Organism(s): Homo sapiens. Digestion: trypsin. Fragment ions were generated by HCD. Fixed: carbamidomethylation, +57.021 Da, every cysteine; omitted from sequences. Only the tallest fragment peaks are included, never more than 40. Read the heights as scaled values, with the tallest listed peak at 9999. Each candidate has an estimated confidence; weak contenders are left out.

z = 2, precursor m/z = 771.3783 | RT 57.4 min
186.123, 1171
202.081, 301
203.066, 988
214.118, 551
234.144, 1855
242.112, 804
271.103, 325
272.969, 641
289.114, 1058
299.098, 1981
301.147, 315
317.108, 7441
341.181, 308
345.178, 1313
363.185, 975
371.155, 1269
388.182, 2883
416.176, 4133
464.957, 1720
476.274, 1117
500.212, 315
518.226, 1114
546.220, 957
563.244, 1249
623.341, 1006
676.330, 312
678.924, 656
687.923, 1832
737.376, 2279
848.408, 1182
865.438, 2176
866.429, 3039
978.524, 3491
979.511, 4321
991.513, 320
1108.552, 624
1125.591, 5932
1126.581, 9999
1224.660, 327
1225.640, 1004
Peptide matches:
#1 DSNVFIQ(+0.98)NFLESK (65%)
#2 DSNVFIQNFLESK via the M+1 peak (35%)
Protein match: SLIT and NTRK-like protein 4 (SLITRK4, Q8IW52)
Taxon: Homo sapiens
Explained peaks, assuming the first:
186.123 → int(NV-CO)
202.081 → int(SN)
203.066 → b2
214.118 → int(NV)
234.144 → y2
289.114 → a3
299.098 → b3-H2O
301.147 → int(SNV)
317.108 → b3
345.178 → y3-H2O
363.185 → y3
388.182 → a4
416.176 → b4
476.274 → y4
546.220 → b5-NH3
563.244 → b5
623.341 → y5
676.330 → b6
737.376 → y6
848.408 → y7-H2O
866.429 → y7
979.511 → y8
1108.552 → y9-H2O
1126.581 → y9
1225.640 → y10